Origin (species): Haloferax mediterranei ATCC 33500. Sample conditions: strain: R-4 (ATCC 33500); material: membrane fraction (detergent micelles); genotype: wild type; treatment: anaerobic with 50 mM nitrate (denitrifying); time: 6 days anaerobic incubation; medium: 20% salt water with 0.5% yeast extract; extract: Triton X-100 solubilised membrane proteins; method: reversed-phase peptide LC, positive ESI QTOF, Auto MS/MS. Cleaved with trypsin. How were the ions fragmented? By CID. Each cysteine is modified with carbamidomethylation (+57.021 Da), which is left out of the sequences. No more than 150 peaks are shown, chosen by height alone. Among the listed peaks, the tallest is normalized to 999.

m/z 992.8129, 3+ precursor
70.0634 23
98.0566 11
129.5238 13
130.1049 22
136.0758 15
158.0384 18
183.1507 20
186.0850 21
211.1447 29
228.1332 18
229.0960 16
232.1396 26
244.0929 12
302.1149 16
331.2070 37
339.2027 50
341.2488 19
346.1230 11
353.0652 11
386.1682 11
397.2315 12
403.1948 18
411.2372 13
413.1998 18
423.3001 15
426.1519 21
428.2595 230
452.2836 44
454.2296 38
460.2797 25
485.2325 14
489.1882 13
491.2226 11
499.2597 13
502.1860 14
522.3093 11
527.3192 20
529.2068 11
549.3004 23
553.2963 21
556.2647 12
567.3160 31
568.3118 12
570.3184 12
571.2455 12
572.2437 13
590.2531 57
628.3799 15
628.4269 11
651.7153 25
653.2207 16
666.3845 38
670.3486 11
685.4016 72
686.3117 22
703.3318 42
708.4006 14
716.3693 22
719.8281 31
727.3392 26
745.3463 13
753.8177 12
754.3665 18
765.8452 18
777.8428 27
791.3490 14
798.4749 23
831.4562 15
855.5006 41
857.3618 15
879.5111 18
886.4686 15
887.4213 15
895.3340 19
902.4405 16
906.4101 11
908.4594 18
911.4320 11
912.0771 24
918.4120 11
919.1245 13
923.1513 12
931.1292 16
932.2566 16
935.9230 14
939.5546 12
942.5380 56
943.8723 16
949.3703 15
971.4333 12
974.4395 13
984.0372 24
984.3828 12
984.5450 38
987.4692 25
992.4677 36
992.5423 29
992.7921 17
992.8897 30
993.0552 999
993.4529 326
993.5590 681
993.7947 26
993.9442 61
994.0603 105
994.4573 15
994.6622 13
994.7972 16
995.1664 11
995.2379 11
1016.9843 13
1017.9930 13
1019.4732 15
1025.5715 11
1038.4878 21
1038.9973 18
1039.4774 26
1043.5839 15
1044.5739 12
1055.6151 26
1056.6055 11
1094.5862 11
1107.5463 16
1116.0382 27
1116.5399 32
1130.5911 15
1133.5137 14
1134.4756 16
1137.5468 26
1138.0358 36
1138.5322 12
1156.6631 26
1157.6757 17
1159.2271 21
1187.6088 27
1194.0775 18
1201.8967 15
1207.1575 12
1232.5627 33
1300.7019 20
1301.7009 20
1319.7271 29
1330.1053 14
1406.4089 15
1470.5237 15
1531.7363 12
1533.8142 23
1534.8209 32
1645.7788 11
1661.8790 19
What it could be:
1. NADAFAIPTPK[Carbamyl]YDPSLVNVEETDDVGR (confidence 35%)
2. none of these (confidence 65%)
Measured neutral mass: 2975.417 Da
Ions assigned: [(232.1396, "y_2"), (331.2070, "y_3"), (791.3490, "y_7"), (1019.4732, "y_9"), (1133.5137, "y_10"), (1232.5627, "y_11"), (1038.4878, "y_18++"), (1137.5468, "y_20++"), (1194.0775, "y_21++"), (186.0850, "b_2"), (590.2531, "b_6"), (703.3318, "b_7"), (502.1860, "b_5-NH3"), (572.2437, "b_6-H2O"), (686.3117, "b_7-NH3"), (70.0634, "imm(P)"), (136.0758, "imm(Y)"), (1038.9973, "y_18++ isotope")]